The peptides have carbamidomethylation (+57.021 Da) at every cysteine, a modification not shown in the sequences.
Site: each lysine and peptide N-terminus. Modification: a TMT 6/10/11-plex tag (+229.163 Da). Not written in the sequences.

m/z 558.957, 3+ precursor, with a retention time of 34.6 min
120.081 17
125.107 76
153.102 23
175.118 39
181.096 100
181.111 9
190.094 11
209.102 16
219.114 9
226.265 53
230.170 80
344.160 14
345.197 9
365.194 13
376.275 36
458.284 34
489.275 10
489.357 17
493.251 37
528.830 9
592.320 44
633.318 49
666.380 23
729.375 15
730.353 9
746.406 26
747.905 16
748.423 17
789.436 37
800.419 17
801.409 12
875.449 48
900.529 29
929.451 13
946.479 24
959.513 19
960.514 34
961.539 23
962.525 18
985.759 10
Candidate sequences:
1. MQGSLEAHVNGFR	confident
Theoretical neutral mass: 1673.8511 Da
Cleavages seen: 8 of 12
Source protein: FACT complex subunit SPT16 (SUPT16H, Q9Y5B9)
Species: Homo sapiens
Measured neutral mass: 1673.849 Da
Interpreted peaks: y1 at 175.118 | y4 at 493.251 | y5 at 592.320 | y6 at 729.375 | y6 2+ at 365.194 | y7 at 800.419 | y8 at 929.451 | b2 at 489.275 | b4 at 633.318 | b5 at 746.406 | b6 at 875.449 | b7 at 946.479 | imm(F) at 120.081 | cleaved tag at 230.170

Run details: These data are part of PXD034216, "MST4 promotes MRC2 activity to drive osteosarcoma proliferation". Sample from Homo sapiens. Sample conditions: strain: SaOS-2; material: osteosarcoma cells; tmt mix: MST4 overexpression and empty vector control, three replicates each. Digest: trypsin. The peptide ions were fragmented by HCD; the mass spectrometer was Orbitrap Fusion.